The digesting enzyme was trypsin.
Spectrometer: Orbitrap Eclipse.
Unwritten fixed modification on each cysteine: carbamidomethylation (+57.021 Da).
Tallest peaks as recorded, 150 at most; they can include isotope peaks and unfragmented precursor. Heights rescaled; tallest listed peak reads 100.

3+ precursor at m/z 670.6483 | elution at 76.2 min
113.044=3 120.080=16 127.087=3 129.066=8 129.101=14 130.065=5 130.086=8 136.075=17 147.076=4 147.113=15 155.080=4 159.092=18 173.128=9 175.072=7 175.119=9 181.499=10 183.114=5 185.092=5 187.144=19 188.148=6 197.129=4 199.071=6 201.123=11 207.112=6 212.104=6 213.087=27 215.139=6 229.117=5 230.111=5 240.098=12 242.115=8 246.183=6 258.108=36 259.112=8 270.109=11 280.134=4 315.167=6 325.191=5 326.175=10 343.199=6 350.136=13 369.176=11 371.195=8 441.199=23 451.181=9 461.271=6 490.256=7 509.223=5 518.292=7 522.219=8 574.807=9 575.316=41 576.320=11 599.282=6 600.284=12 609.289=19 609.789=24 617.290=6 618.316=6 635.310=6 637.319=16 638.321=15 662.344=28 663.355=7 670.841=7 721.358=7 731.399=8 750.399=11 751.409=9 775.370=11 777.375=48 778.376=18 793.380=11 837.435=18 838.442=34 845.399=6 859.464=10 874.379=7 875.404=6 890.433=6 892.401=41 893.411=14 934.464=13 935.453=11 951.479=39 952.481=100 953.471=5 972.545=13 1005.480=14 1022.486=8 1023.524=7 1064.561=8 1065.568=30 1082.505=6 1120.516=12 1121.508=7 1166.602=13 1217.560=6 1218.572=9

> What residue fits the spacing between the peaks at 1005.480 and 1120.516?
The gap comes to 115.036. The residue that fits is aspartate (D), residue mass 115.027.

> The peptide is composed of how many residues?
Residues: 21.

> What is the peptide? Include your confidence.
* ATSFDLSAPDLDN[Deamidated]SGGGGSIK: very high

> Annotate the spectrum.
immonium F 120.080
y1-H2O 129.101
y1-NH3 130.086
y1 147.113
b2-H2O 155.080
b3-H2O 242.115
internal-GGSI 315.167
internal-SFD 350.136
internal-PDLD 441.199
internal-TSFD 451.181
y5 461.271
y6 518.292
b5 522.219
y7 575.316
y7 isotope 576.320
y13-H2O++ 600.284
y13++ 609.289
y13++ isotope 609.789
b6-H2O 617.290
b6 635.310
y8 662.344
b8-H2O 775.370
y9 777.375
y9 isotope 778.376
b8 793.380
y10-H2O 874.379
b9 890.433
y10 892.401
y10 isotope 893.411
y11 1005.480
y12 1120.516
y13 1217.560

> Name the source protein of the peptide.
Protein FATTY ACID EXPORT 2, chloroplastic (KIW84_040727, A0A9D5AQ56, Pisum sativum), residues 61 to 81; it is shared, with other genes numbering 1.

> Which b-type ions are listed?
b5, b6, b8 and b9.

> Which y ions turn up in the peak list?
y1, y5, y6, y7, y8, y9, y10, y11, y12 and y13.

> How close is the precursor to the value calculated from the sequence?
Against the calculated m/z of 670.6481, the error is +0.3 ppm.